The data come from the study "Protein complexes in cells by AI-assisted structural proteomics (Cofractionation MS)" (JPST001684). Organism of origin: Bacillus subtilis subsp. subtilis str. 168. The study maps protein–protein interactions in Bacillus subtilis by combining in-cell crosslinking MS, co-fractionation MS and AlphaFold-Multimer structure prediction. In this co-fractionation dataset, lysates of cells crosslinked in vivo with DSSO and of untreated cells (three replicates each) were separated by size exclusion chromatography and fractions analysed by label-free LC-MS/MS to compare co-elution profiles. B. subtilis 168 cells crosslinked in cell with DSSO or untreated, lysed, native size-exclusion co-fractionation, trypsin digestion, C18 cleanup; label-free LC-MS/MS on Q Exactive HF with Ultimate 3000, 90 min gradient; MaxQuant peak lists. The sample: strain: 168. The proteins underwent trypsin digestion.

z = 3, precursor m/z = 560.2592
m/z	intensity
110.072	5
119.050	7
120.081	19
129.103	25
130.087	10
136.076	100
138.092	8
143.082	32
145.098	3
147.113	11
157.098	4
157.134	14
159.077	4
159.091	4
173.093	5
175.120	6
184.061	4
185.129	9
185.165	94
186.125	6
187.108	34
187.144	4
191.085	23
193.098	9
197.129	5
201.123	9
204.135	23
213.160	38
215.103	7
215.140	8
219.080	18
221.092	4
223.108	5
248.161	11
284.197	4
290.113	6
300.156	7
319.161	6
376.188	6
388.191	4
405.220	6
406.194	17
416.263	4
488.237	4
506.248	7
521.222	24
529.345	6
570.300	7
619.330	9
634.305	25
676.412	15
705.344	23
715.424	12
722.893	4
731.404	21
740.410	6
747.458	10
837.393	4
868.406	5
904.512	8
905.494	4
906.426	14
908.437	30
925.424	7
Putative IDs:
  SMITASYGYALDSDGK (confidence 99%)
Molecular formula: C72H111N17O27S
Monoisotopic mass: 1677.7556 Da
Mass error: +0.1 ppm
Share of listed intensity explained: 42%
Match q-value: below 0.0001
Organism: Bacillus subtilis
Observed mass: 1677.756 Da
Order taken from the database: S1-M2, I3-Y7
Fragment annotation: 147.113 -> y1; 204.135 -> y2; 319.161 -> y3; 406.194 -> y4; 521.222 -> y5; 634.305 -> y6; 705.344 -> y7; 868.406 -> y8; 925.424 -> y9; 219.080 -> b2; 129.103 -> y1-H2O; 130.087 -> y1-NH3; 186.125 -> y2-H2O; 187.108 -> y2-NH3; 191.085 -> a2; 300.156 -> internal-ALD; 136.076 -> immonium Y